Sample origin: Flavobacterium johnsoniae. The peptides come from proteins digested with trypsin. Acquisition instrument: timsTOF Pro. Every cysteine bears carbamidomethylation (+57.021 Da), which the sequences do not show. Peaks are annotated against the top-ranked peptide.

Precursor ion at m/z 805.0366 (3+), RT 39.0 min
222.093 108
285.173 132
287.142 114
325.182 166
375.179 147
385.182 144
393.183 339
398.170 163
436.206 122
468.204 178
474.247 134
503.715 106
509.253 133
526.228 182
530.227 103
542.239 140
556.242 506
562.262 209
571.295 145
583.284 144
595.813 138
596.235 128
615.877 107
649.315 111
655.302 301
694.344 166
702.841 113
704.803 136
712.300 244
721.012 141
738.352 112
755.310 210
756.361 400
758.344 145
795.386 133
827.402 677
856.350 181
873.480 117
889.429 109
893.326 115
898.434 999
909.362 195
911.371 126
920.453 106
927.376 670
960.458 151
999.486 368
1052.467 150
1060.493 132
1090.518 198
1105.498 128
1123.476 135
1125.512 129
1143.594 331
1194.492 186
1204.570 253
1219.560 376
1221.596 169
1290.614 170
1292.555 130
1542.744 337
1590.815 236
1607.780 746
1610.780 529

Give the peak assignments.
* 898.434 = y8
* 827.402 = y7
* 927.376 = b8
* 556.242 = y4
* 756.361 = y6
* 1219.560 = y11
* 999.486 = y9
* 393.183 = y3
* 655.302 = y5
* 712.300 = b6
* 909.362 = b8-H2O
* 526.228 = b4
* 1290.614 = y12
* 398.170 = b3
* 1105.498 = b10-H2O
* 738.352 = y6-H2O

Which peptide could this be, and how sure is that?
- AYYQADNTPVAGYTAATVYMDK, confident

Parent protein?
TonB-dependent Receptor Plug Domain (SAMN05444388_10978, A0A1M5S0F2), residues 772 to 793.

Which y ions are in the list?
y3, y4, y5, y6, y7, y8, y9, y11 and y12.

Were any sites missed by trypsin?
Missed sites: 0.

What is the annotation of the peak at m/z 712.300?
Assignment for m/z 712.300: b6, i.e. the first 6 residues (AYYQAD), charge 1+.